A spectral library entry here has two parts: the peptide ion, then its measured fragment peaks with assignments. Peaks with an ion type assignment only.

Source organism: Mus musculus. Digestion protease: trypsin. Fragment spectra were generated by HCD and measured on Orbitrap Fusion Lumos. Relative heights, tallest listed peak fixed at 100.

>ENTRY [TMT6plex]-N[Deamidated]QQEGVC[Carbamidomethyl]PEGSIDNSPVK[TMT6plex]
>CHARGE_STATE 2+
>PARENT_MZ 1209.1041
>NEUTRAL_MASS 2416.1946
230.1701   50.9 = whole tag
345.1974   100.0 = b1
376.2760   55.1 = y1
473.2564   15.4 = b2
572.3973   60.1 = y3
573.3207   7.0 = y9^2+
601.3144   11.3 = b3
659.4280   17.8 = y4
702.3629   9.0 = a4
730.3586   29.4 = b4
773.4722   46.2 = y5
787.3781   27.3 = b5
858.4516   23.2 = a6
886.4474   24.2 = b6
888.5001   23.3 = y6
1018.4854   14.5 = a7
1046.4802   29.2 = b7
1088.6149   5.7 = y8
1145.6372   17.2 = y9
1200.1010   6.7 = precursor-H2O^2+
1244.5773   6.5 = a9
1272.5724   7.7 = b9
1329.5980   8.4 = b10
1353.7172   6.3 = y11-H2O
1354.7019   6.5 = y11-NH3
1371.7327   41.8 = y11
1398.6112   5.9 = b11-H2O
1416.6251   7.6 = b11
1531.7634   13.0 = y12
1644.7417   7.3 = b13
1687.8536   8.6 = y14
Match probability: 99%

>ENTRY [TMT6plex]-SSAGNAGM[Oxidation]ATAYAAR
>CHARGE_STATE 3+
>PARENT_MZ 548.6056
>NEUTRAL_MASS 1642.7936
136.0757   5.3 = Imm-Y
145.0971   3.2 = int AT-CO
155.0815   4.4 = int AT-H2O
158.0923   5.6 = y1-NH3
172.0717   3.4 = int GN
173.0920   3.2 = int AT
175.1188   18.8 = y1
205.0641   4.0 = int GM[Oxidation]
207.1129   3.3 = int AY-CO
229.1294   6.8 = y2-NH3
230.1701   6.5 = whole tag
235.1076   6.0 = int AY
246.1557   4.7 = y2
300.1665   7.3 = y3-NH3
306.1448   4.1 = int AYA
317.1930   8.9 = y3
404.2341   8.3 = b2
447.2761   3.7 = a3
457.2610   4.4 = b3-H2O
463.2298   4.8 = y4-NH3
475.2714   25.5 = b3
480.2564   30.3 = y4
527.2720   3.7 = precursor-CH4SO^3+
532.2929   38.6 = b4
551.2937   45.8 = y5
618.3411   17.6 = a5
634.3304   4.4 = y6-H2O
646.3355   100.0 = b5
652.3410   52.6 = y6
689.3778   9.4 = a6
705.3677   9.5 = y7-H2O
717.3724   22.7 = b6
723.3782   68.2 = y7
746.3992   3.4 = a7
757.3675   21.0 = b7-NH3
774.3940   71.0 = b7
806.4147   19.3 = y8-CH4SO
857.4309   4.5 = b8-CH4SO
863.4363   27.9 = y9-CH4SO
870.4136   6.1 = y8
921.4290   3.4 = b8
927.4351   5.5 = y9
Match probability: 99%

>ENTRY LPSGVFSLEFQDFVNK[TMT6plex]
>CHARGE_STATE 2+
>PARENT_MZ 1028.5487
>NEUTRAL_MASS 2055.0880
120.0808   27.8 = Imm-F
183.1492   21.3 = a2
185.0922   13.8 = int PS
201.1232   10.5 = int SL
211.1442   16.6 = b2
224.1030   16.2 = int PSG-H2O
226.1186   9.9 = int SGV-H2O
230.1702   100.0 = whole tag
242.1135   40.0 = int PSG
243.1337   7.0 = int LE
244.1293   7.0 = int SGV
327.2027   7.0 = a4
341.1823   46.8 = int PSGV
355.1982   21.9 = b4
376.2761   72.3 = y1
391.1616   10.9 = int FQD
426.2718   47.1 = a5
454.2658   14.8 = b5
473.2927   7.4 = y2-NH3
477.2340   7.0 = int FSLE
488.2510   16.0 = int PSGVF
490.3192   72.7 = y2
589.3877   35.2 = y3
660.3722   9.5 = a7
670.3593   12.7 = b7-H2O
688.3671   9.4 = b7
736.4564   53.5 = y4
783.4443   7.2 = b8-H2O
834.4581   7.2 = y5-NH3
851.4838   40.6 = y5
962.5133   17.9 = y6-NH3
979.5411   34.9 = y6
1126.6096   58.8 = y7
1237.6423   10.1 = y8-H2O
1255.6519   38.7 = y8
1368.7377   24.8 = y9
1455.7666   33.0 = y10
1602.8394   31.9 = y11
Match probability: 99%